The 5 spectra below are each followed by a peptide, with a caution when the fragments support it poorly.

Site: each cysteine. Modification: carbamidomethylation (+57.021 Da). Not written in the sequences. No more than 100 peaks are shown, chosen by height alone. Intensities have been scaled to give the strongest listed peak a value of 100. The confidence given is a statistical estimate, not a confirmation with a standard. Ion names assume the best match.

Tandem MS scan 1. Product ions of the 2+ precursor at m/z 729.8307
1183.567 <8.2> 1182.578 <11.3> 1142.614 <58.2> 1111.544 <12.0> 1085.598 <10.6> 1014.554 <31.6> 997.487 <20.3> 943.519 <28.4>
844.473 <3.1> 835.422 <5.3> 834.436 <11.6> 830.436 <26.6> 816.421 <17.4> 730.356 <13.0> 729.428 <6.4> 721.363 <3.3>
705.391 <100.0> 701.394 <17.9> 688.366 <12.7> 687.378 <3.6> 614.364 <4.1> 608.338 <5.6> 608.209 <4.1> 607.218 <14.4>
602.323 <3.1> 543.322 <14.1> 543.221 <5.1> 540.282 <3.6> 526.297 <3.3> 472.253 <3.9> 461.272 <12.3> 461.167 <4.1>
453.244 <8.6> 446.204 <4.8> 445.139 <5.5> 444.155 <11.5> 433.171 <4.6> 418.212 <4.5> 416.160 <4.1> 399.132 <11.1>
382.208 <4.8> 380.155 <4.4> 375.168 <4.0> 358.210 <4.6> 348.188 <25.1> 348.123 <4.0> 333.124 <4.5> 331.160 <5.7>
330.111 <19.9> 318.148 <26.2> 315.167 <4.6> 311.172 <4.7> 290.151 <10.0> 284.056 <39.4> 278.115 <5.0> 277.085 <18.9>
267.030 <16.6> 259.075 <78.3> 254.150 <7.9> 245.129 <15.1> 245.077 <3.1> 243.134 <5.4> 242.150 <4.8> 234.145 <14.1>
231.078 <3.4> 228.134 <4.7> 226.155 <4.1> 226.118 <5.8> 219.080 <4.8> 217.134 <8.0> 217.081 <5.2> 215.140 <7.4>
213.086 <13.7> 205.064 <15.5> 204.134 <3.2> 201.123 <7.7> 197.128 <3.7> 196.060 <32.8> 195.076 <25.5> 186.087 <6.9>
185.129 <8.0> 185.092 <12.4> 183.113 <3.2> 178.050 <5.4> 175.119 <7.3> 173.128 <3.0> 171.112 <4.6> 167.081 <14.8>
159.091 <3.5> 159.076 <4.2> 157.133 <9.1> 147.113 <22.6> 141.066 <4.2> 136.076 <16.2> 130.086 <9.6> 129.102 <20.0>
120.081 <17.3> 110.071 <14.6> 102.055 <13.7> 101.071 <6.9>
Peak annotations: 705.391 -> y6, 259.075 -> b2-H2O, 348.188 -> y3, 147.113 -> y1, 129.102 -> y1-H2O, 330.111 -> b3-H2O, 277.085 -> b2, 816.421 -> y7-H2O, 120.081 -> imm F, 136.076 -> imm Y, 245.129 -> internal PF, 607.218 -> b5-H2O, 234.145 -> y2, 102.055 -> a1, 213.086 -> b2-CH4SO, 688.366 -> y6-NH3, 461.272 -> y4, 1111.544 -> y9, 834.436 -> y7, 444.155 -> b4-H2O, 1182.578 -> y10, 130.086 -> y1-NH3, 217.134 -> internal PF-CO, 186.087 -> internal AN, 331.160 -> y3-NH3, 608.338 -> y5, 445.139 -> b4-NH3, 278.115 -> internal NY, 219.080 -> internal M[Oxidation]A, 228.134 -> internal LN, 358.210 -> internal PFL, 315.167 -> internal LNS, 333.124 -> internal M[Oxidation]AN, 348.123 -> b3, 472.253 -> internal PFLN, 687.378 -> y6-H2O
Match: EM[Oxidation]ANYEPFLNSK, 99%
Elemental formula: C64H95N15O22S
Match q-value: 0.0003

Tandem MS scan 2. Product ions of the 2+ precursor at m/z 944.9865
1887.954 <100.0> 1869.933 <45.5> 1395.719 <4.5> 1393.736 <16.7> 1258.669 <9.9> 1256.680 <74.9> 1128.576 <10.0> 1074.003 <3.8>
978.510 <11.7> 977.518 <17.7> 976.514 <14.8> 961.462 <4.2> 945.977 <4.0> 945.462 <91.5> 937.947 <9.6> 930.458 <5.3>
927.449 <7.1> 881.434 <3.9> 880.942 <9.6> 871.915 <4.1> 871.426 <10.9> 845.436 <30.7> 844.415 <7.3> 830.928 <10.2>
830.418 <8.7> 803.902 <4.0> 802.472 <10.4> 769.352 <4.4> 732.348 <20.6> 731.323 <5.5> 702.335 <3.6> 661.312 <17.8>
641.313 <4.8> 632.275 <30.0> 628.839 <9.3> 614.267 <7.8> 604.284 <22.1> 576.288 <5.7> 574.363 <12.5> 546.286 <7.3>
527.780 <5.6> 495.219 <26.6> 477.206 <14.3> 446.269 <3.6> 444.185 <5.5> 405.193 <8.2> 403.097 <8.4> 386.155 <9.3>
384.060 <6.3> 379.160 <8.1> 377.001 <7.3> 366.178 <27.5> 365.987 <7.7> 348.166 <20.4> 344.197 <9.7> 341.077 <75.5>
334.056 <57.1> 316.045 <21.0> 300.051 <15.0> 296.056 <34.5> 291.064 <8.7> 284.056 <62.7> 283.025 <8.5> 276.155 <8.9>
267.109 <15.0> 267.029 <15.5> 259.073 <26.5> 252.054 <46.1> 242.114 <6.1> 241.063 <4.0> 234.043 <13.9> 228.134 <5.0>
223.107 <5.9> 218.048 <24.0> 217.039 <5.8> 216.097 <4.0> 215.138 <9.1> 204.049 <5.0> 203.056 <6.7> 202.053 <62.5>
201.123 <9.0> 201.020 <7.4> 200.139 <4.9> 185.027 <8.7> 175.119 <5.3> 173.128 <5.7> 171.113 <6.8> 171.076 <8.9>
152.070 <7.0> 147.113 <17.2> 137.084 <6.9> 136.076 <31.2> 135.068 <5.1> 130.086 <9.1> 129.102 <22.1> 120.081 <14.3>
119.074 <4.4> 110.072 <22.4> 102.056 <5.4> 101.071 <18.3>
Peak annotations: 1887.954 -> precursor, 1256.680 -> y11, 632.275 -> b5, 366.178 -> b3, 495.219 -> b4, 110.072 -> imm H, 129.102 -> y1-H2O, 604.284 -> a5, 348.166 -> b3-H2O, 147.113 -> y1, 1393.736 -> y12, 477.206 -> b4-H2O, 574.363 -> y5, 871.426 -> b15++, 802.472 -> y7, 628.839 -> y11++, 130.086 -> y1-NH3, 201.123 -> a2, 830.418 -> y14++, 614.267 -> b5-H2O, 102.056 -> a1
Match: EVHEHPEIDLDASLRK with an M+1 precursor, 85%
Elemental formula: C81H130N24O28
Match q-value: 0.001

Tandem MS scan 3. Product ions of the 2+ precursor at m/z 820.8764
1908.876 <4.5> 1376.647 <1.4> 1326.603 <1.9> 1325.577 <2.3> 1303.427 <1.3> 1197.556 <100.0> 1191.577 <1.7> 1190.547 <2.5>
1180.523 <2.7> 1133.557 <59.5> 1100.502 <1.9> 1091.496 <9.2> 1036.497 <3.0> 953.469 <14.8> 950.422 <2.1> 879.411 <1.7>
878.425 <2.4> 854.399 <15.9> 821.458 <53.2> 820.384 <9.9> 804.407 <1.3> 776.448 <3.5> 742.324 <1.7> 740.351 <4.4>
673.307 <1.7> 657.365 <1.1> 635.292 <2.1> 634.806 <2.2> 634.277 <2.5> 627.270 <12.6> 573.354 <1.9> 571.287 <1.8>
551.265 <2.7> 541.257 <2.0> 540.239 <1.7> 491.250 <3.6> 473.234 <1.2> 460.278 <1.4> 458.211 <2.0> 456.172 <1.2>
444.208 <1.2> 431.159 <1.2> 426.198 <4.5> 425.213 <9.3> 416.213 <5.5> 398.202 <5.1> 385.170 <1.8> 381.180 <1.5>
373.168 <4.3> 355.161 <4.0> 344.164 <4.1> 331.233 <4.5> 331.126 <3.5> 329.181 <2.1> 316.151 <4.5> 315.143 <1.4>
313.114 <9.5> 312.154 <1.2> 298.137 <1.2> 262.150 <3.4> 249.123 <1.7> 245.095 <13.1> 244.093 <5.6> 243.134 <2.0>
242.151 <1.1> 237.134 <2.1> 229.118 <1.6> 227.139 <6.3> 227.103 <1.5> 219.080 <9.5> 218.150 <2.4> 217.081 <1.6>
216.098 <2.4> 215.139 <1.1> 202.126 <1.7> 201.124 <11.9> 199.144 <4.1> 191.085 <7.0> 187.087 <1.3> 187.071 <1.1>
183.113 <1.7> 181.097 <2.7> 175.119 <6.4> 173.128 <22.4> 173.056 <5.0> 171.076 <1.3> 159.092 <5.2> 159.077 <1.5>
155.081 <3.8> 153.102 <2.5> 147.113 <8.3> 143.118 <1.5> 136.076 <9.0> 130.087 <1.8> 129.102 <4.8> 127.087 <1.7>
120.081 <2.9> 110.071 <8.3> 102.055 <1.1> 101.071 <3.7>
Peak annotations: 1197.556 -> y10, 1133.557 -> y10-CH4SO, 173.128 -> a2, 854.399 -> y7, 953.469 -> y8, 245.095 -> internal PM[Oxidation], 627.270 -> y5, 201.124 -> b2, 425.213 -> y3, 136.076 -> imm Y, 175.119 -> y1, 244.093 -> internal DGA, 416.213 -> a5, 173.056 -> internal DG, 316.151 -> b3, 426.198 -> b5-H2O, 740.351 -> y6, 373.168 -> b4, 344.164 -> internal PM[Oxidation]V, 355.161 -> b4-H2O, 262.150 -> y2, 1036.497 -> y9-CH4SO, 1180.523 -> y10-NH3, 634.806 -> y11++, 541.257 -> b6, 1100.502 -> y9, 571.287 -> internal PM[Oxidation]VNI, 202.126 -> b2 iso1, 183.113 -> b2-H2O, 540.239 -> y4, 229.118 -> internal LD, 1376.647 -> y13-CH4SO, 444.208 -> b5, 298.137 -> b3-H2O
Match: SLDGAPM[Oxidation]VNISDYSR, 90%
Elemental formula: C68H109N19O26S
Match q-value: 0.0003

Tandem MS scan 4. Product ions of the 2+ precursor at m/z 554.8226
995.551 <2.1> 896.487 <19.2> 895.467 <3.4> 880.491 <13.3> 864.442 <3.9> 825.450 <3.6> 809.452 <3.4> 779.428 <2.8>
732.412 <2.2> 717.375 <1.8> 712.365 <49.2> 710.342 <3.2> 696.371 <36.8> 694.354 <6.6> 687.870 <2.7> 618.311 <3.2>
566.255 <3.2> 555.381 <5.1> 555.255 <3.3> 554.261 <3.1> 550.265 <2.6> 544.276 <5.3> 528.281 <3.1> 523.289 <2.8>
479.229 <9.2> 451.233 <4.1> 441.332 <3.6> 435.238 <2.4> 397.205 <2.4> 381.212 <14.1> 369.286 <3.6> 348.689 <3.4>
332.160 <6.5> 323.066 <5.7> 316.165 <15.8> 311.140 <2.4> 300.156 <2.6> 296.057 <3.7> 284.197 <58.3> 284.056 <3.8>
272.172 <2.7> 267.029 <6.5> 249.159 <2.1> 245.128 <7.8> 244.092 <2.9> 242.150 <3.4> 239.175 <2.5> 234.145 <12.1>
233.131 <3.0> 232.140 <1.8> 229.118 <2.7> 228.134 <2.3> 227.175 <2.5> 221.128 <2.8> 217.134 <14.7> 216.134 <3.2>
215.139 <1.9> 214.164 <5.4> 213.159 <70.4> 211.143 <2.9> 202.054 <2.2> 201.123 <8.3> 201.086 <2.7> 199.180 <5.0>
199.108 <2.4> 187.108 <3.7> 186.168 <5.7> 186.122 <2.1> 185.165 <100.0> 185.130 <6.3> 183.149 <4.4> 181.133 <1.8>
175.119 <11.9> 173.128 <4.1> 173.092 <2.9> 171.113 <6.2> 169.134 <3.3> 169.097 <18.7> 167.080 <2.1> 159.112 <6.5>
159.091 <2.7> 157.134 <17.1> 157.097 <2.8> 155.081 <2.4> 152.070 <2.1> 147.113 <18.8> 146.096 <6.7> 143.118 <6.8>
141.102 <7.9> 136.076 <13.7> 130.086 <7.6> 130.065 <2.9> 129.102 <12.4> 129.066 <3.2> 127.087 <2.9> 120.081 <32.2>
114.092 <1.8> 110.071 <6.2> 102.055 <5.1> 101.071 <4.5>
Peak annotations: 185.165 -> a2, 213.159 -> b2, 284.197 -> b3, 712.365 -> y6, 120.081 -> imm F, 896.487 -> y8, 147.113 -> y1, 157.134 -> internal AI-CO, 381.212 -> y3, 129.102 -> y1-H2O, 234.145 -> y2, 479.229 -> internal P[Oxidation]AFF, 130.086 -> y1-NH3, 143.118 -> internal VA-CO, 694.354 -> y6-H2O, 332.160 -> internal P[Oxidation]AF, 185.130 -> internal AI, 171.113 -> internal VA, 186.168 -> a2 iso1, 214.164 -> b2 iso1, 825.450 -> y7, 216.134 -> y2-H2O, 528.281 -> y4, 995.551 -> y9
Match: LVAIP[Oxidation]AFFSK, 70%

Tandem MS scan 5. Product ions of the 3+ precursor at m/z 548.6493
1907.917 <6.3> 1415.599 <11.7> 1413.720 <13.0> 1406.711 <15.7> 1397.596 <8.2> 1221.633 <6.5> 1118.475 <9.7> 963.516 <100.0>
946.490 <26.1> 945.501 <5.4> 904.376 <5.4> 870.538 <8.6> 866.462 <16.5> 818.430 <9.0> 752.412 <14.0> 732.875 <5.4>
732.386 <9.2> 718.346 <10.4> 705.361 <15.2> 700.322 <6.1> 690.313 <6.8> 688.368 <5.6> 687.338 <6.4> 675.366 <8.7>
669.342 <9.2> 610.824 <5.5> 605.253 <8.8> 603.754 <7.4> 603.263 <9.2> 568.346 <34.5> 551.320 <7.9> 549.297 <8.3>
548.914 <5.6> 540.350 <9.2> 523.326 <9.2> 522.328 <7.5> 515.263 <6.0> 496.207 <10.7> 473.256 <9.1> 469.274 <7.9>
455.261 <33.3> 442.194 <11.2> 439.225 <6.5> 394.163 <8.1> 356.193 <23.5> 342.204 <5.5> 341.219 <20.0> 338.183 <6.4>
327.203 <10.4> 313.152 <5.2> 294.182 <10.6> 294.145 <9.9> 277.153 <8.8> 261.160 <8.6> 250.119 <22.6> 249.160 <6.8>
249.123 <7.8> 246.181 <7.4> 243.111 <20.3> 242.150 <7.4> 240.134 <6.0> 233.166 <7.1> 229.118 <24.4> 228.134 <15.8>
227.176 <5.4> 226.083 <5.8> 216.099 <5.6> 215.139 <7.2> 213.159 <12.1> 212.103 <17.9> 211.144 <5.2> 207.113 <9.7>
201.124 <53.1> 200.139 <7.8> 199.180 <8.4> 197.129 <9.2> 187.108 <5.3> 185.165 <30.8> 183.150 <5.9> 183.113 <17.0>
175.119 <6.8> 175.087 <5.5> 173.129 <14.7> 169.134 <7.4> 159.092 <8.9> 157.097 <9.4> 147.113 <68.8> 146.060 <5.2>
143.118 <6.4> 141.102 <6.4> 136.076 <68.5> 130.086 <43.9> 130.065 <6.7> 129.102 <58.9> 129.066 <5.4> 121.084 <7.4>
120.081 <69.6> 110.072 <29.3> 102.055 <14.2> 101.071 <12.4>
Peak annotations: 963.516 -> y8, 147.113 -> y1, 136.076 -> imm Y, 129.102 -> y1-H2O, 130.086 -> y1-NH3, 568.346 -> b5, 455.261 -> b4, 185.165 -> a2, 946.490 -> y8-NH3, 356.193 -> internal LQN, 341.219 -> b3, 866.462 -> y7, 102.055 -> imm E, 752.412 -> y6, 101.071 -> imm Q, 213.159 -> b2, 442.194 -> internal PNTE, 718.346 -> internal PNTEYL, 540.350 -> a5, 473.256 -> y8-H2O++, 605.253 -> internal PNTEY, 394.163 -> internal TEY, 469.274 -> internal LQNL, 551.320 -> b5-NH3, 522.328 -> y4, 246.181 -> y2, 945.501 -> y8-H2O, 313.152 -> internal PNT
Match: VLQNLLPNTEYLVK, 99%
Elemental formula: C76H126N18O22
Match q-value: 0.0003

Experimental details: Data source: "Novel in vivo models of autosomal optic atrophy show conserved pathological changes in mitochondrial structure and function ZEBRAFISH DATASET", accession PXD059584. Sample: Danio rerio. Proteins were subjected to digestion with trypsin. Instrument = Q Exactive. These are deconvoluted peaks, so an ion of higher charge, the precursor included, can appear at its 1+ m/z.